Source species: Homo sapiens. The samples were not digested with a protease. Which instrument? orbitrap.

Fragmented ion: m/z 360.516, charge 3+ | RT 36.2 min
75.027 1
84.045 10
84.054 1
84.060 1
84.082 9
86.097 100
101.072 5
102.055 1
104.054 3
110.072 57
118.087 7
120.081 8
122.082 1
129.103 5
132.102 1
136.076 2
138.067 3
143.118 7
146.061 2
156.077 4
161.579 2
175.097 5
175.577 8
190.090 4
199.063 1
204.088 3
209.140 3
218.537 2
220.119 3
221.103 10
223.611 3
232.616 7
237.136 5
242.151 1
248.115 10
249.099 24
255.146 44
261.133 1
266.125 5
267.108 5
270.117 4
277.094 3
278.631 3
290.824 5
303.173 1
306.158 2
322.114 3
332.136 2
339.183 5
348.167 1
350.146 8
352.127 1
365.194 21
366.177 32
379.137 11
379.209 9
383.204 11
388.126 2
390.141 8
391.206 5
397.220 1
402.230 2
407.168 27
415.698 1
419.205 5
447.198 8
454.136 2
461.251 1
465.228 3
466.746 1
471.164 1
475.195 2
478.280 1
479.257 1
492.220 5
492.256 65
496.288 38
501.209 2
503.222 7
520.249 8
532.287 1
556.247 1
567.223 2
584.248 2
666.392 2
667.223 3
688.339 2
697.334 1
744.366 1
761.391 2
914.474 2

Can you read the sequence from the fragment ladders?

Neutral precursor mass: 1078.526 Da, from m/z 360.516 at charge 3+.

y ladder from the C-terminus, baseline water + proton = 19.018:
y1 118.087: +99.069 = V
y2 255.146: +137.059 = H
y3 383.204: +128.058 = Q
y4 496.288: +113.084 = L/I
y6 666.392: +170.104 = a mass that would fit A + V, or G + L/I
Step from the last y ion to MH+: 413.14 = an unassigned stretch

The b ions, taken from the N-terminus, build up from a proton (1.007):
b 471.164: +470.157 = an unassigned stretch
b 584.248: +113.084 = L/I
b 697.334: +113.086 = L/I
(MH+ - H2O) less the final b ion: 364.19 = an unassigned stretch

Given the precursor mass, the b ion at 471.164 and the y ion at 666.392 break bonds that are 57.02 apart: G

That gives (413.14 Da)GLLQHV; these steps do not settle the rest. Each L may be isoleucine.

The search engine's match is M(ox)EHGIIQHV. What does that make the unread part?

M(ox)EH weighs 413.137, for the gap of 413.14.
Peptide mass: 1078.523 Da (calculated).

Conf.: firm
Matched peaks: 118.087: y1 | 255.146: y2 | 383.204: y3 | 496.288: y4 | 666.392: y6 | 402.230: y7(2+) | 466.746: y8(2+) | 471.164: b4 | 584.248: b5 | 697.334: b6 | 237.136: y2-H2O | 365.194: y3-H2O | 366.177: y3-NH3 | 478.280: y4-H2O | 479.257: y4-NH3 | 914.474: y8-H2O | 350.146: b3-CH4SO | 407.168: b4-CH4SO | 520.249: b5-CH4SO | 761.391: b7-CH4SO | 339.183: precursor-CH4SO(3+) | 242.151: internal IQ | 249.099: internal EH-H2O | 266.125: internal QH | 267.108: internal EH | 379.209: internal IQH | 84.045: immonium E-H2O | 86.097: immonium L/I | 101.072: immonium Q | 102.055: immonium E | 104.054: immonium M | 110.072: immonium H